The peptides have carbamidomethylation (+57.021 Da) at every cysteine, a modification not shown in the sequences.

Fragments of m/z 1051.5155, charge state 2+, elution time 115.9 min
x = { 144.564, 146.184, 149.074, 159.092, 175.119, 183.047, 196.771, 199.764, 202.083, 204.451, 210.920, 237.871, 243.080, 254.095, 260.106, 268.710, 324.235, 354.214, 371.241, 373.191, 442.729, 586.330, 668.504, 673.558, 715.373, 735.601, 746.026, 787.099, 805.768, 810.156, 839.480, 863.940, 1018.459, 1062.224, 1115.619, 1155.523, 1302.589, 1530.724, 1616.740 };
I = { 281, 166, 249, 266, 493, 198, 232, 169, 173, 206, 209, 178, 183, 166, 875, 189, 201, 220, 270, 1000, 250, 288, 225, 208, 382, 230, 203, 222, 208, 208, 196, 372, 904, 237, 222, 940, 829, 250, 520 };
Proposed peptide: MQLLSNLFHGMDENTPVR - 99%
Formula: C90H144N26O28S2
Mass error: +3.8 ppm
Intensity explained: 55%
Protein match: Eukaryotic translation initiation factor 3 subunit M (EIF3M, A0A8P4KPK7)
Protein positions: 123-140
Precursor neutral mass: 2101.016 Da
Stretches of unproven order: M1-Q2, S5-L7, G10-D12, N14-T15, P16-V17
Peak labels: 175.119 is y1, 202.083 is internal-SN, 243.080 is b2-NH3, 260.106 is b2, 354.214 is y3-NH3, 371.241 is y3, 373.191 is b3, 586.330 is y5, 715.373 is y6, 1018.459 is y9, 1155.523 is y10, 1302.589 is y11, 1616.740 is y14

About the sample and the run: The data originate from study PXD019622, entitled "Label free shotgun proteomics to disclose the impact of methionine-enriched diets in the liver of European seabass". The sample was obtained from Dicentrarchus labrax. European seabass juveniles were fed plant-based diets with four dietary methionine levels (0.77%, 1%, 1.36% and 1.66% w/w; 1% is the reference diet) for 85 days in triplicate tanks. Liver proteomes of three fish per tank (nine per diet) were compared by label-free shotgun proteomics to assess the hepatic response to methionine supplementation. Conditions of this sample: material: liver; time: 85 days of feeding. Peptides were produced with trypsin as the protease. Acquisition instrument: Q Exactive.